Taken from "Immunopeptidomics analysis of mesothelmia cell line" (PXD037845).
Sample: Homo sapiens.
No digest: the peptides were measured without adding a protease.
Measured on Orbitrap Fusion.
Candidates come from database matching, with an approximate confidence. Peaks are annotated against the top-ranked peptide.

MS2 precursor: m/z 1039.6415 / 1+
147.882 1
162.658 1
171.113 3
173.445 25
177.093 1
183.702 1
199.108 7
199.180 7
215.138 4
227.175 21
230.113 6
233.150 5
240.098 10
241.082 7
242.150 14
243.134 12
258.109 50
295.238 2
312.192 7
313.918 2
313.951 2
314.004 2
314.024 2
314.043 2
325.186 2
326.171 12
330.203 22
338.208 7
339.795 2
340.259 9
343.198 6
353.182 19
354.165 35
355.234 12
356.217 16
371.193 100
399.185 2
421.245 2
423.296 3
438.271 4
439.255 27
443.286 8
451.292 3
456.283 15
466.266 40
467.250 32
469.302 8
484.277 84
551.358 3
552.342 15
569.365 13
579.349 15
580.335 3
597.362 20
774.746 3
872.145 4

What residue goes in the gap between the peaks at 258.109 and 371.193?
The observed gap, 113.084, agrees with the residue mass of leucine or isoleucine (L/I), 113.084.

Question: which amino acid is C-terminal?
L/I, that is, leucine or isoleucine.

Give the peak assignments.
b3 371.193
b4 484.277
b2 258.109
b4-H2O 466.266
b4-NH3 467.250
y3 330.203
int IL 227.175
b5 597.362
int EIL 356.217
b5-H2O 579.349
a4 456.283
a5 569.365
int EI 243.134
int ILI 340.259
y4 443.286
int EILI 469.302
int IL-CO 199.180
y3-H2O 312.192
int EIL-H2O 338.208
int PT 199.108
a2 230.113
a3 343.198
y2 233.150
y2-H2O 215.138
b5-NH3 580.335
int PT-CO 171.113

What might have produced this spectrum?
QEILILPTI
Est. probability: 0.99

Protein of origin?
Condensin complex subunit 3 (NCAPG, Q9BPX3), residues 428 to 436.

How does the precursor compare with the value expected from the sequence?
Against the calculated m/z of 1039.6398, the error is +1.7 ppm.